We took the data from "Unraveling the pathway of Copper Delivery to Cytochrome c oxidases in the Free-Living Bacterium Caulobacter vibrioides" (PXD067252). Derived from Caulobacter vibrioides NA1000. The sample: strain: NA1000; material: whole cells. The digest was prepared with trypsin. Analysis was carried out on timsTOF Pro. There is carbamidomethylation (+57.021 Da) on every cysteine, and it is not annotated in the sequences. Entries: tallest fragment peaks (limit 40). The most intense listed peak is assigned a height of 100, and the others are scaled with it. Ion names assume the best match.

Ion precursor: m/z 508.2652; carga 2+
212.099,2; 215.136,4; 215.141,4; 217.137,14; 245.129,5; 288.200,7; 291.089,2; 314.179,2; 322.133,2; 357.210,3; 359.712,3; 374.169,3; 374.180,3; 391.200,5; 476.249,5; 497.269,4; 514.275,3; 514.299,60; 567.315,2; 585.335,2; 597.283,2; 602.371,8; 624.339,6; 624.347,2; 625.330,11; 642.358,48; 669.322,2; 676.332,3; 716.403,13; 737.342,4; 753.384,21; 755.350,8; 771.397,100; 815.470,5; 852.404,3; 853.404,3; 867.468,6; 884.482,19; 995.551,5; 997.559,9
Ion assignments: 288.200: y2 +LR | 514.299: y4 +PE | 642.358: y5 +Q | 771.397: y6 +E | 884.482: y7 +I | 245.129: b2 +MI | 374.169: b3 +E | 497.269: y4-NH3 | 624.347: y5-H2O | 625.330: y5-NH3 | 753.384: y6-H2O | 867.468: y7-NH3 | 217.137: a2
First choice: MIEQPELR
Est. probability: 0.99
Modified residues: none; Formula: C43H74N12O14S; Theoretical neutral mass: 1014.5168 Da; Precursor mass error: -1.0 ppm; Matched intensity: 73%; Bonds covered: 5 of 7; From protein: Serine palmitoyltransferase (spt, A0A0H3C7E9); Residues the ladder does not order: P5-E6, L7-R8